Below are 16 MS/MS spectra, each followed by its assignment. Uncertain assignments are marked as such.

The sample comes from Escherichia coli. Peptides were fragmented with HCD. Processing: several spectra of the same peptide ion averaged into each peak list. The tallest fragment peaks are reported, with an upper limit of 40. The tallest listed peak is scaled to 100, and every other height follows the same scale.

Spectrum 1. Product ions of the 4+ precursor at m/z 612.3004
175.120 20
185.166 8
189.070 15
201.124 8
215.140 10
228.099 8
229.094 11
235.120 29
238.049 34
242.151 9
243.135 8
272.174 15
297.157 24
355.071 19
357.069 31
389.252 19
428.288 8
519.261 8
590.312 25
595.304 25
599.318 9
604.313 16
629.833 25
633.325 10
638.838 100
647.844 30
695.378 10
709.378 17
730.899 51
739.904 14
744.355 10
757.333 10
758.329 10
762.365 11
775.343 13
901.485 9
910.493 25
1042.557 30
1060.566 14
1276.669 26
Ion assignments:
y1	175.120
b2	189.070
int GNG	229.094
int GIA	242.151
y3	389.252
y5	633.325
b9-H2O	757.333
y6	762.365
b9	775.343
y9-H2O	1042.557
y9	1060.566
Sequences that fit:
1. MGSTGIGNGIAIPH(+79.97)GKLEEDTLR [0.90]
Intensity explained: 21%
Cleavages seen: 7 of 22
Residues the ladder does not order: M1-G2, S3-G9, I10-H14, G15-L17, E19-D20, T21-L22

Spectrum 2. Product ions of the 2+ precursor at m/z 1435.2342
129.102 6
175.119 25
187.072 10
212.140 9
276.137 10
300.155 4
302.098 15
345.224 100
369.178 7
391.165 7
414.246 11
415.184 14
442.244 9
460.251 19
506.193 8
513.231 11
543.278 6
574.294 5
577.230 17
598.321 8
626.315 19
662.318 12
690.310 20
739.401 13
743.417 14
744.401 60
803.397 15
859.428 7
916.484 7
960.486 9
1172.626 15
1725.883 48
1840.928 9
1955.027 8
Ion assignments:
y1	175.119
int DA	187.072
b2-CH4SO	212.140
b2	276.137
int DAI	300.155
int DDA	302.098
y3	345.224
b3	391.165
int DDAI	415.184
y4-H2O	442.244
y4	460.251
b4	506.193
b5-CH4SO	513.231
y5	574.294
b5	577.230
b6-CH4SO	626.315
a6	662.318
b6	690.310
b7-CH4SO	739.401
y7	744.401
b7	803.397
y8	859.428
b8	916.484
y11	1172.626
y16	1725.883
Sequences that fit:
1. M(+15.99)KDDAIIILDPVNQDVITDGLNN(+0.98)GIR [0.99]
Intensity explained: 86%
Cleavages seen: 15 of 25
Residues the ladder does not order: M1-K2, L9-D10, P11-D15, V16-T18, G20-L21, G24-I25

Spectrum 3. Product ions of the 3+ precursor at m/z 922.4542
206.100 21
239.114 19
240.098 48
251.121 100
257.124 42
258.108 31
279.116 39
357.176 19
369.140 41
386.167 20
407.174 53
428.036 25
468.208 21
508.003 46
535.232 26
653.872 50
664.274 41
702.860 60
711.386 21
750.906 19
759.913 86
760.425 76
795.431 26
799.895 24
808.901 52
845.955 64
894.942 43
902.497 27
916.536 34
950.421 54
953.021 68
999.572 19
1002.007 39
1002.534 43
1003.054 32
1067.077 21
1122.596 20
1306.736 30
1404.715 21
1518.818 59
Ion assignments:
a2	251.121
b2	279.116
int QEV	357.176
int QQE	386.167
b3	407.174
b4	535.232
b5	664.274
y12^2+	702.860
y14-H2O^2+	799.895
y14^2+	808.901
y16^2+	894.942
y8	916.536
y9-H2O	999.572
y18^2+	1002.007
y12	1404.715
Sequences that fit:
1. MFQQEVTITAPN(+0.98)GLH(+79.97)TRPAAQFVK [0.90]
Intensity explained: 37%
Cleavages seen: 9 of 23
Residues the ladder does not order: M1-F2, T7-I8, T9-A10, P11-N12, G13-T16, R17-K24

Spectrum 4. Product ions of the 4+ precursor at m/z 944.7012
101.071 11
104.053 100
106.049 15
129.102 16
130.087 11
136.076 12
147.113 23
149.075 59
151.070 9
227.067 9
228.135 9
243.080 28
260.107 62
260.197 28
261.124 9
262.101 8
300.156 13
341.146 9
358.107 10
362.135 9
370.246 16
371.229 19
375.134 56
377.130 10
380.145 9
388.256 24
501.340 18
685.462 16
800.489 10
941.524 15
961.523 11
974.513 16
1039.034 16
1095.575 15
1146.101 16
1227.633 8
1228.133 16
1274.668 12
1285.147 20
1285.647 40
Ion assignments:
imm Q	101.071
imm M	104.053
y1-H2O	129.102
y1-NH3	130.087
y1	147.113
y2	260.197
int LAD	300.156
y9	961.523
Sequences that fit:
1. M(+15.99)FNRPNRNDVDDGVQDIQNDVN(+0.98)QLADSLESVLK [0.15]
2. M(+15.99)FNRPNRNDVDDGVQDIQN(+0.98)DVNQLADSLESVLK [0.10]
3. M(+15.99)FNRPNRN(+0.98)DVDDGVQDIQNDVNQLADSLESVLK [0.10]
4. M(+15.99)FNRPN(+0.98)RNDVDDGVQDIQNDVNQLADSLESVLK [0.10]

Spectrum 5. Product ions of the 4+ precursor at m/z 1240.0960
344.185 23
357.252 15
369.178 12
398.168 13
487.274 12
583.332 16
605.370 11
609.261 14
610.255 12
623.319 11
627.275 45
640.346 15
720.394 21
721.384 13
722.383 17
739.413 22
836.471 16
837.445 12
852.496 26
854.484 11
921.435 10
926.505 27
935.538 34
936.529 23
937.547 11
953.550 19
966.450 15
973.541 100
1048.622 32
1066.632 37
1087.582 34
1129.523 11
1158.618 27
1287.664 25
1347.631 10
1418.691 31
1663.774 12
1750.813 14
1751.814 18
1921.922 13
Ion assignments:
y3	357.252
int PGVD	369.178
y9^2+	487.274
y5	605.370
b6-NH3	623.319
b6	640.346
y6	720.394
b7-NH3	722.383
b7	739.413
b8	852.496
b9-H2O	935.538
b9-NH3	936.529
b9-NH3 iso1	937.547
b9	953.550
y9	973.541
b10-H2O	1048.622
b10	1066.632
y10	1087.582
y11	1158.618
y12	1287.664
y13	1418.691
y16	1751.814
y18	1921.922
Sequences that fit:
1. LVGQNQVITIPEGN(+0.98)TQPLEYFAAEYQMGLSN(+0.98)MMEANPGVDTFLPK [0.90]
Intensity explained: 67%
Cleavages seen: 15 of 44
Residues the ladder does not order: L1-Q6, P11-M27, G28-L29, S30-M32, P37-V39, T41-F42, L43-K45

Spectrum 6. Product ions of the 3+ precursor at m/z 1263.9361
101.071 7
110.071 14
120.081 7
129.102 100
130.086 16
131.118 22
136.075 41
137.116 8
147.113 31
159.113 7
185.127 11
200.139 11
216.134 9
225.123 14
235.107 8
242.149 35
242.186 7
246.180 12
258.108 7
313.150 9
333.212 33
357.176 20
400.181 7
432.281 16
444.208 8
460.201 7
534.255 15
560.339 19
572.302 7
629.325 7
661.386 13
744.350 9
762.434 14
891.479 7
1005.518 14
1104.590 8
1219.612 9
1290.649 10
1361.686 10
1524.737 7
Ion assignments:
imm Q	101.071
y1-H2O	129.102
y1-NH3	130.086
imm Y	136.075
y1	147.113
int AL	185.127
int SK	216.134
b2-NH3	225.123
int YA	235.107
b2	242.149
int LK	242.186
y2	246.180
int AAD	258.108
y3	333.212
b3	357.176
int ADVN	400.181
y4	432.281
b4	444.208
y6	560.339
b5	572.302
b6	629.325
y7	661.386
b7	744.350
y8	762.434
y9	891.479
y10	1005.518
y11	1104.590
y12	1219.612
y13	1290.649
y14	1361.686
y15	1524.737
Sequences that fit:
1. LQDSKGN(+0.98)DTDTYALKDTNGNLYAADVNETTGAVSVK [0.50]
2. LQDSKGNDTDTYALKDTN(+0.98)GNLYAADVNETTGAVSVK [0.40]
3. LQDSKGNDTDTYALKDTNGN(+0.98)LYAADVNETTGAVSVK [0.05]

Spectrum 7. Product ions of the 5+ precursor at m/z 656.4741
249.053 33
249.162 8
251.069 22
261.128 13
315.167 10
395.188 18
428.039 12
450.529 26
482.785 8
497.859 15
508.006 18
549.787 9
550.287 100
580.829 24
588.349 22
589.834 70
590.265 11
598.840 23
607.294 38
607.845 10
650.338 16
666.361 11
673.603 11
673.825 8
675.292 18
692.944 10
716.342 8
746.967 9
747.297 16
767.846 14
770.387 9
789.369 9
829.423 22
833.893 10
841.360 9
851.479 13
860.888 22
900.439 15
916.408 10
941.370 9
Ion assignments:
y3-H2O	315.167
b11^2+	650.338
b6	666.361
b7	829.423
b16^2+	916.408
Sequences that fit:
1. LTNHSLYLYGHC(+57.02)AEGDC(+57.02)REDEHAH(+79.97)EGK [0.60]

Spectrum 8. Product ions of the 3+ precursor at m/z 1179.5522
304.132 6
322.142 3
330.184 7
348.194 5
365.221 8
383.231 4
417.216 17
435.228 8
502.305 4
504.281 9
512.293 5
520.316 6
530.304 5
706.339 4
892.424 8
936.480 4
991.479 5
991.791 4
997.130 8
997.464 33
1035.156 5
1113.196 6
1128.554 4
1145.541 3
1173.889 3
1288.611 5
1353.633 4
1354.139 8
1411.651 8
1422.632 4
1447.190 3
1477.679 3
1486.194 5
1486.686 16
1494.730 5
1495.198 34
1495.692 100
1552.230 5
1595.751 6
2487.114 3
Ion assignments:
int SFS-H2O	304.132
int SFS	322.142
b3-H2O	330.184
b3	348.194
b4-H2O	417.216
b4	435.228
y5	504.281
b5-H2O	530.304
y7	706.339
y8	892.424
y9	991.479
y10	1128.554
p-NH3^3+	1173.889
b12-H2O	1288.611
y25^2+	1353.633
y25^2+ iso1	1354.139
y28-H2O^2+	1486.194
y28-NH3^2+	1486.686
y28^2+	1495.198
y28^2+ iso1	1495.692
Sequences that fit:
1. LSFSLPADMTDQSGKLGTQANN(+0.98)MHVWSDATGQK [0.45]
2. LSFSLPADMTDQSGKLGTQAN(+0.98)NMHVWSDATGQK [0.40]

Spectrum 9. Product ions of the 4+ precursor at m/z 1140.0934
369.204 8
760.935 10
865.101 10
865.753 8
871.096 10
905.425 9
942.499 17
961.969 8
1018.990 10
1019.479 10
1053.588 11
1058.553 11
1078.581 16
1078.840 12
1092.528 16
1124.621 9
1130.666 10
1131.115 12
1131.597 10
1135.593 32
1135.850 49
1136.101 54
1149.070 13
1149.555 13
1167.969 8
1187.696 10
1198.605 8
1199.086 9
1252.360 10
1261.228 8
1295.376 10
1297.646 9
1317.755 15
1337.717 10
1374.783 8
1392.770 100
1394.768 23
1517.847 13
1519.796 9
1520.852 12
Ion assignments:
y3	369.204
y14^2+	760.935
b19^2+	905.425
b20^2+	961.969
b21^2+	1018.990
b21^2+ iso1	1019.479
y10	1053.588
y42^4+	1078.581
y42^4+ iso1	1078.840
b22^2+	1092.528
y32^3+	1124.621
p-H2O^4+	1135.593
p-NH3^4+	1135.850
p-NH3^4+ iso1	1136.101
b23^2+	1149.070
b23^2+ iso1	1149.555
y22^2+	1187.696
b24^2+	1198.605
y37^3+	1252.360
y23^2+	1261.228
y38^3+	1295.376
b26-H2O^2+	1297.646
y25^2+	1374.783
y13	1392.770
p^3+	1519.796
y14	1520.852
Sequences that fit:
1. MDGNKQEAALGAGAAHSEALNFIVN(+0.98)TILAQKPELSAQLTAIGHR [0.65]
2. MDGN(+0.98)KQEAALGAGAAHSEALNFIVNTILAQKPELSAQLTAIGHR [0.10]
3. MDGNKQEAALGAGAAHSEALN(+0.98)FIVNTILAQKPELSAQLTAIGHR [0.10]

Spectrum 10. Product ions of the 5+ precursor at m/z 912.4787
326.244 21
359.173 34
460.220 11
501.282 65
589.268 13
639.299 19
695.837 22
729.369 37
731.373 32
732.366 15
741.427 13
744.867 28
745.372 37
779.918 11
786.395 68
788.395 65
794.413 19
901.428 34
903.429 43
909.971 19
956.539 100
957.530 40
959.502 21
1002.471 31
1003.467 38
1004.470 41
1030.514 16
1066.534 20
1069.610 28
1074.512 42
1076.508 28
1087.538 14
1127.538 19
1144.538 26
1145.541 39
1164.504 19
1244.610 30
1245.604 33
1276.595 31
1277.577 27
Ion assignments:
b3	326.244
b8	741.427
y14^2+	779.918
y16-NH3^2+	901.428
y16^2+	909.971
y9	956.539
y9 iso1	957.530
y17^2+	959.502
y19^2+	1066.534
y10	1069.610
Sequences that fit:
1. LLVMGGGIIGLEM(+15.99)GTVYHALGSQIDVVEMFDQVIPAADKDIVK [0.55]

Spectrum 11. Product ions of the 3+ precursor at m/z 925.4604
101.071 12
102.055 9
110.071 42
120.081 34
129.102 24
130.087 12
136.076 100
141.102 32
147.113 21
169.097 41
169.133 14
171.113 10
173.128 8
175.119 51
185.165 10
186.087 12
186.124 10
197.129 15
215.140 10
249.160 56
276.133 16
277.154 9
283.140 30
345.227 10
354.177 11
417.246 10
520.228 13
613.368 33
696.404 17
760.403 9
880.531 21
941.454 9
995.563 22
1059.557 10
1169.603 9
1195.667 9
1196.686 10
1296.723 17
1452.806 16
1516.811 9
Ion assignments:
imm E	102.055
imm H	110.071
imm Y	136.076
int PA-CO	141.102
int PA	169.097
int PV-CO	169.133
y1	175.119
int PV	197.129
a2	249.160
b2	277.154
y3	417.246
y5	613.368
y6-CH4SO	696.404
y6	760.403
y8-CH4SO	880.531
y9-CH4SO	995.563
y9	1059.557
y11-CH4SO	1195.667
y11-CH4SO iso1	1196.686
y12-CH4SO	1296.723
y14-CH4SO	1452.806
y14	1516.811
Sequences that fit:
1. LYPAN(+0.98)ATTNSSHGVTSIDAIM(+15.99)PVLER [0.50]
2. LYPANATTN(+0.98)SSHGVTSIDAIM(+15.99)PVLER [0.40]

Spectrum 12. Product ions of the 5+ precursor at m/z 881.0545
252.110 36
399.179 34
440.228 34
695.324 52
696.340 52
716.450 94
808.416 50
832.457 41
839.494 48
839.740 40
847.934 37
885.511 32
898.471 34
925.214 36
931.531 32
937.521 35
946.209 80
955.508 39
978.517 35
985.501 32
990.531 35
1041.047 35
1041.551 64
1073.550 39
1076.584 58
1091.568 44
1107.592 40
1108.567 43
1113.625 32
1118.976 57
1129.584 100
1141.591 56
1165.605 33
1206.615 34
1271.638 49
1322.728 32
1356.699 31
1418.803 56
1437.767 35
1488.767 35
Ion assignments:
y6	696.340
y15^2+	847.934
y8	937.521
y28^3+	1073.550
y30^3+	1129.584
b12-H2O	1165.605
y12	1322.728
y13	1437.767
Sequences that fit:
1. LVDN(+0.98)GAIAFIPAPFLHAVRDELVC(+57.02)SQEN(+0.98)GTVQIKGETVYK [0.60]

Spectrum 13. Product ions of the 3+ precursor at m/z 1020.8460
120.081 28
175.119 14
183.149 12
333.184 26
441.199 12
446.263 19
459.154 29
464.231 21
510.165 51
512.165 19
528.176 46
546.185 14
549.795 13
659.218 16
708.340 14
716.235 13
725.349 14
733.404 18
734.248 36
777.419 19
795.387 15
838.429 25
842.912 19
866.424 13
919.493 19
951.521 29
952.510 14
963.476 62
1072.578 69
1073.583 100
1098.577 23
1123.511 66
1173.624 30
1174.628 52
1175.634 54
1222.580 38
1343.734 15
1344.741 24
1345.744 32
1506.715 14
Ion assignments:
imm F	120.081
a2	183.149
y3	333.184
int PLDD	441.199
y4	446.263
y6	708.340
b7	725.349
y7	795.387
b8	838.429
y8	866.424
b9	951.521
b9 iso1	952.510
y9	963.476
b10	1098.577
y10	1123.511
y11	1222.580
y14	1506.715
Sequences that fit:
1. LPLDDNGILFIEN(+0.98)VGNLVC(+57.02)PASFDLGEK [0.80]
2. LPLDDNGILFIENVGN(+0.98)LVC(+57.02)PASFDLGEK [0.10]

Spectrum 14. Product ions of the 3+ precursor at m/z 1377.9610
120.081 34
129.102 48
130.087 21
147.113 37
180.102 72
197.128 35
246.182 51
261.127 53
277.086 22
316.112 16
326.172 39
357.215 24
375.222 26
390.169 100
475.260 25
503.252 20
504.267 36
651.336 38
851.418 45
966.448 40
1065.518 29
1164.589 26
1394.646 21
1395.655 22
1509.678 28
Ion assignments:
imm F	120.081
y1-H2O	129.102
y1-NH3	130.087
y1	147.113
b2-CH4SO	197.128
y2	246.182
b2	261.127
int M(+15.99)E	277.086
int DAE	316.112
y5^2+	326.172
y3-H2O	357.215
y3	375.222
b3	390.169
a4	475.260
b4	503.252
y4	504.267
y5	651.336
y7	851.418
y8	966.448
y9	1065.518
y10	1164.589
y12	1394.646
y12 iso1	1395.655
y13	1509.678
Sequences that fit:
1. LM(+15.99)EIAQQQHAQQQTAGADASANN(+0.98)AKDDDVVDAEFEEVK [0.45]
2. LM(+15.99)EIAQQQHAQQQTAGADASAN(+0.98)NAKDDDVVDAEFEEVK [0.45]

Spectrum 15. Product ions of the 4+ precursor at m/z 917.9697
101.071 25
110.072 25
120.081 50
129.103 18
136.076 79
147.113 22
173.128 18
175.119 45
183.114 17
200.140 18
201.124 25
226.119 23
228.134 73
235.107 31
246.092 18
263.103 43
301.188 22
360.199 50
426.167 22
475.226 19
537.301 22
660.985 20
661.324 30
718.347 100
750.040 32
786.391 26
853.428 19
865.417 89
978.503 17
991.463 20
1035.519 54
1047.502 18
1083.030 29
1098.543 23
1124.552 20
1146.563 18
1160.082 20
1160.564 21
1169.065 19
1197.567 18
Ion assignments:
imm H	110.072
imm F	120.081
y1	175.119
a2	200.140
b2	228.134
int SF	235.107
y3	360.199
y4	475.226
b18^3+	660.985
y6	661.324
y7	718.347
y8	865.417
y9	978.503
y10	1035.519
b19^2+	1047.502
b20^2+	1083.030
b21-H2O^2+	1124.552
b22-NH3^2+	1160.564
b22^2+	1169.065
Sequences that fit:
1. LNIEAN(+0.98)HATLAGHSFHHEIATAIALGLFGSVDANR [0.85]
Intensity explained: 58%
Cleavages seen: 13 of 34
Residues the ladder does not order: L1-N2, I3-E18, T21-A22, I23-L25, S30-V31, A33-N34

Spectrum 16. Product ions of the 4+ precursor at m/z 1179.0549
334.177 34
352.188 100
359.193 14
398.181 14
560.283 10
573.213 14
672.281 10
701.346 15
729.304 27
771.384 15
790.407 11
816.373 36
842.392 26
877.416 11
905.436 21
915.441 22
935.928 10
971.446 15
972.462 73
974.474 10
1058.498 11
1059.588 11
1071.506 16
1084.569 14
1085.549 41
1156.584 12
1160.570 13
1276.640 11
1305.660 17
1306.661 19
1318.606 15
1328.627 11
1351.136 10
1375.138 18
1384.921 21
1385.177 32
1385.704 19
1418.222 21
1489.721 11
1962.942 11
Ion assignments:
y3	359.193
int PYIW	560.283
y7	701.346
y8	816.373
y9	915.441
b9-NH3	971.446
y10	972.462
y11	1085.549
y12	1156.584
Sequences that fit:
1. LSNFSNLDPDM(+15.99)LNKPFDPN(+0.98)NDYSIPYIWGATAIGVN(+0.98)GDAVDPK [0.15]
2. LSNFSNLDPDM(+15.99)LNKPFDPNN(+0.98)DYSIPYIWGATAIGVN(+0.98)GDAVDPK [0.15]
3. LSN(+0.98)FSNLDPDM(+15.99)LNKPFDPNNDYSIPYIWGATAIGVN(+0.98)GDAVDPK [0.10]
4. LSNFSNLDPDM(+15.99)LN(+0.98)KPFDPNNDYSIPYIWGATAIGVN(+0.98)GDAVDPK [0.10]